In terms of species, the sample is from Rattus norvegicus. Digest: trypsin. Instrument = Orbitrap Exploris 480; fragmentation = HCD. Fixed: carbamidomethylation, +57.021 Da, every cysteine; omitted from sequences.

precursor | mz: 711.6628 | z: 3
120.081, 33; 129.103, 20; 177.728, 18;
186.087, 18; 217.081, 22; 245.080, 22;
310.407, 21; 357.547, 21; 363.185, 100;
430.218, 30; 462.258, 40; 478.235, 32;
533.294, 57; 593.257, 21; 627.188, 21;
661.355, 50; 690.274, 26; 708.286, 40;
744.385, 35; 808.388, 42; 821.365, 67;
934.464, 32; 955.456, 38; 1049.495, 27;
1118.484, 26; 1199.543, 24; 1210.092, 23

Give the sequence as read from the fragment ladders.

Precursor m/z = 711.6628, charge = 3+, neutral mass = 2131.967 Da.

y ladder, starting at 19.018 for water plus a proton, read from the C-terminus:
y ion 363.185: +344.167 = a gap, left open
y ion 462.258: +99.073 = V
y ion 533.294: +71.036 = A
y ion 661.355: +128.061 = Q
y ion 808.388: +147.033 = M(+15.99)
y ion 955.456: +147.068 = F
y ion 1199.543: +244.087 = possibly D + E, or M(+15.99) + P
What is left from the last y ion to MH+: 933.43 = a gap, left open

We read the b series from the N-terminus, starting from a proton (1.007):
b ion 478.235: +477.228 = a gap, left open
b ion 593.257: +115.022 = D
b ion 708.286: +115.029 = D
b ion 821.365: +113.079 = L/I
b ion 934.464: +113.099 = L/I
b ion 1049.495: +115.031 = D

Joining the ladders at b 1049.495 and y 955.456: 129.03 = E

That gives <gap 477.228>DDLLDEFM(+15.99)QAV<gap 344.167>; these steps do not settle the rest. Each L may be isoleucine.

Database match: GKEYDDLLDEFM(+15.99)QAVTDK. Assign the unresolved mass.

477.228 Da is GKEY, whose residues add up to 477.222.
344.167 Da is TDK, whose residues add up to 344.170.
Its calculated mass is 2131.962 Da, and the precursor gives 2131.967.

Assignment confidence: confident
Peak annotations: 363.185 = y3, 821.365 = b7, 533.294 = y5, 661.355 = y6, 808.388 = y7, 462.258 = y4, 708.286 = b6, 955.456 = y8, 120.081 = imm F, 478.235 = b4, 934.464 = b8, 1049.495 = b9, 690.274 = b6-18, 1199.543 = y10, 217.081 = internal-TD, 593.257 = b5, 129.103 = y1-18